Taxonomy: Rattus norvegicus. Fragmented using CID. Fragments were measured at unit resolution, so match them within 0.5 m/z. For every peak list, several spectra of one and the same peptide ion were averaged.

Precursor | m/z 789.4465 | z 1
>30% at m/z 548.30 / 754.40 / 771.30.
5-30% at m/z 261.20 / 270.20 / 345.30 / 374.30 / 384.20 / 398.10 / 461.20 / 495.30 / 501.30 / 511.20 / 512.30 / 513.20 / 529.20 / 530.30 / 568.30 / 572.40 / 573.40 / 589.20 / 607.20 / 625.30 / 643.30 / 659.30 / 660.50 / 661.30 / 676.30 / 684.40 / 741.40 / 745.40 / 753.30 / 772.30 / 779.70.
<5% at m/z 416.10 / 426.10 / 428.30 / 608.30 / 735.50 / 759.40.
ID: IQSSLGGK
Certainty: near certain, 99%
Close rivals: none found
Modifications: none | Chemical formula: C33H60N10O12 | Backbone bonds with an ion: 6 of 7 | Order not shown by the fragments: none
Assigned peaks: 261.20 [y3], 374.30 [y4], 461.20 [y5], 511.20 [b5-H2O], 529.20 [b5], 530.30 [y6-H2O], 548.30 [y6], 568.30 [b6-H2O], 625.30 [b7-H2O], 643.30 [b7], 659.30 [y7-NH3], 676.30 [y7], 771.30 [p-H2O]